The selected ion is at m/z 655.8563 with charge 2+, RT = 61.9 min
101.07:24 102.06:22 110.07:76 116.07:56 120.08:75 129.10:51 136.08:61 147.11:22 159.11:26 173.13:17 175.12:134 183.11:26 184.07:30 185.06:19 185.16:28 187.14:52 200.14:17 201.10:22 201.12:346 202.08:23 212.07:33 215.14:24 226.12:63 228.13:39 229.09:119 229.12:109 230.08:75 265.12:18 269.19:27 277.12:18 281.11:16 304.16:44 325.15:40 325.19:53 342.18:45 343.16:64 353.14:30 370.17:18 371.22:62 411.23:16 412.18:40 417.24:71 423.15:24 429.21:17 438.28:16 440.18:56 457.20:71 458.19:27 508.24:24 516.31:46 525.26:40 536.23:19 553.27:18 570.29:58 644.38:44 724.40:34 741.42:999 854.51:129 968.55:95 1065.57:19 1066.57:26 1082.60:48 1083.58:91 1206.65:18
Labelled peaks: 175.12 y1; 304.16 y2; 417.24 y3; 516.31 y4; 644.38 y5; 741.42 y6; 371.22 y6^2; 854.51 y7; 968.55 y8; 1082.60 y9; 229.12 b2; 343.16 b3; 457.20 b4; 570.29 b5; 724.40 y6-NH3; 1065.57 y9-NH3; 325.15 b3-H2O; 440.18 b4-NH3; 553.27 b5-NH3; 201.12 a2; 429.21 a4; 200.14 int(LN-CO); 201.10 int(NN-CO); 226.12 int(PQ); 228.13 int(LN); 229.09 int(NN); 325.19 int(NLP); 342.18 int(LNN); 101.07 imm. Q; 102.06 imm. E
Call: DLNNLPQVLER
Reliability: near certain, 99%
Modified residues: none; Chemical formula: C56H95N17O19; Error: -0.7 ppm; Intensity explained: 71%; Bonds covered: 9 of 10; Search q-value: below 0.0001; Protein: Protein claret segregational (ncd, P20480); Protein positions: 60-70; Organism: Drosophila melanogaster; Observed mass: 1309.698 Da; Order not shown by the fragments: D1-L2

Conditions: Organism: Drosophila melanogaster. Proteins were proteolysed with trypsin. How were the spectra acquired? On Q Exactive, using HCD.